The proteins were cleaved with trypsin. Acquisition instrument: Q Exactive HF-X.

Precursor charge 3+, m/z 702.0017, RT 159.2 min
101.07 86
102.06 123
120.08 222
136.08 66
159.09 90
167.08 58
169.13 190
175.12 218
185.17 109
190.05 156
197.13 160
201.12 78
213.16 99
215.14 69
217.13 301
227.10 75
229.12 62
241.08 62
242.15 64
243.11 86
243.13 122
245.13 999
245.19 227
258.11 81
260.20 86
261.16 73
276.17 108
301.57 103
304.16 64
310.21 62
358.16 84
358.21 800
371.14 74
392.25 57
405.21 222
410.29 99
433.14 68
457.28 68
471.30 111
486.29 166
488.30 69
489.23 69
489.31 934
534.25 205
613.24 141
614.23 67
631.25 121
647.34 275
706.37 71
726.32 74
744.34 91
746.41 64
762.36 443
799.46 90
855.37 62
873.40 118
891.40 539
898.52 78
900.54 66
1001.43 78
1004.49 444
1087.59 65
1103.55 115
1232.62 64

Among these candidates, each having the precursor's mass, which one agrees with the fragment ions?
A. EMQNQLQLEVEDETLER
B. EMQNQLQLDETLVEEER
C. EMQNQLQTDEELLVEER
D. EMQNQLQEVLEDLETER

D - EMQNQLQEVLEDLETER.

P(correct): 99%
Fragment assignments: 891.40 is y7 | 1004.49 is y8 | 762.36 is y6 | 647.34 is y5 | 405.21 is y3 | 175.12 is y1 | 534.25 is y4 | 613.24 is b5-H2O | 102.06 is a1 | 631.25 is b5 | 873.40 is y7-H2O | 1103.55 is y9 | 744.34 is b6 | 101.07 is imm Q | 1001.43 is b8 | 371.14 is b3-H2O | 726.32 is b6-H2O | 614.23 is b5-NH3 | 304.16 is y2 | 1232.62 is y10 | 855.37 is b7-NH3